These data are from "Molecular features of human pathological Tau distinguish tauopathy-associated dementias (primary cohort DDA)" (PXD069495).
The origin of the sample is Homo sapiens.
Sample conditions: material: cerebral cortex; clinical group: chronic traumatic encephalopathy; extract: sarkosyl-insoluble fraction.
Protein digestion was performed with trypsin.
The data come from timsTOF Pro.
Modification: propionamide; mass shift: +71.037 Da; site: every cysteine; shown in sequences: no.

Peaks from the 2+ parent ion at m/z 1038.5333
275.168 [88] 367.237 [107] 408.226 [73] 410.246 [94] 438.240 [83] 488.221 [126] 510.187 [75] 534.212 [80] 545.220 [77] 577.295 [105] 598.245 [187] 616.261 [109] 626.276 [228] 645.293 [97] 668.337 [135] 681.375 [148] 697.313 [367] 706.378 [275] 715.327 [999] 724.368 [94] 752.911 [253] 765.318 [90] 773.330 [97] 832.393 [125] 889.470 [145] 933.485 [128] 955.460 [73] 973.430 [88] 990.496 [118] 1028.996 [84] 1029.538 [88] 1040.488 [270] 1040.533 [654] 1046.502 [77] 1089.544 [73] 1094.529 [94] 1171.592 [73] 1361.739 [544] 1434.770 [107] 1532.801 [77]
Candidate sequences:
- EAVSEGAAPGTVVALFSVTDR, probability 60%
Ion assignments: y5+ = 577.295 | y6+ = 724.368 | y13+ = 1361.739 | y13++ = 681.375 | b8+ = 715.327 | b7-H2O+ = 626.276 | b8-H2O+ = 697.313 | p-H2O++ = 1029.538